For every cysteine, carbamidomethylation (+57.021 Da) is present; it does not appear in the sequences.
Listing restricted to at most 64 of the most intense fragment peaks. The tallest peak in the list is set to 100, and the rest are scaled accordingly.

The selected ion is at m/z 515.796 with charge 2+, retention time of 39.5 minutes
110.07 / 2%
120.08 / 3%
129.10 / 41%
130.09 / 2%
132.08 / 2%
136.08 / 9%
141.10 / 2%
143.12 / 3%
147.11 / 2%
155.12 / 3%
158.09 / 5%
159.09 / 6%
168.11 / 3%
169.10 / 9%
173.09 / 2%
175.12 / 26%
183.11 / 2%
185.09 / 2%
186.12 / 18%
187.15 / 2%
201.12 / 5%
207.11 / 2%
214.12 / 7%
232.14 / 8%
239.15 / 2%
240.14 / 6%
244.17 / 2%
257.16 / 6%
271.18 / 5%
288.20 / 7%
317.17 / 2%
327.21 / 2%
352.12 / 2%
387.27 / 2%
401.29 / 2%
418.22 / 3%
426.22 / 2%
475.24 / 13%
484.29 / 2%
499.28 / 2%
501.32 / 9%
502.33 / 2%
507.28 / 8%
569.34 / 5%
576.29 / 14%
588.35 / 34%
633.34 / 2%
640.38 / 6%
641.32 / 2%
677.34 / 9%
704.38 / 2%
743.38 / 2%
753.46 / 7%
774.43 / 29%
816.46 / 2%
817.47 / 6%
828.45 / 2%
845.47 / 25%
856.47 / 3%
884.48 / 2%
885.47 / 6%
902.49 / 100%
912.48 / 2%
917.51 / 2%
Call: KGAWSNVLR
Probability correct: 99%
Mods: none | Elemental formula: C46H75N15O12 | Matched intensity: 64% | Cleavages seen: 8 of 8
Fragment matches: 158.09 is y1-NH3, 159.09 is W immonium, 168.11 is b2-H2O, 169.10 is b2-NH3, 175.12 is y1, 186.12 is b2, 214.12 is NV internal, 239.15 is b3-H2O, 240.14 is b3-NH3, 257.16 is b3, 271.18 is y2-NH3, 288.20 is y2, 387.27 is y3, 426.22 is b4-NH3, 484.29 is y4-NH3, 501.32 is y4, 507.28 is p-NH3++, 588.35 is y5, 774.43 is y6, 845.47 is y7, 856.47 is b8, 884.48 is y8-H2O, 885.47 is y8-NH3, 902.49 is y8

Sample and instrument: Taxonomy: Homo sapiens. Fragmentation was done with HCD.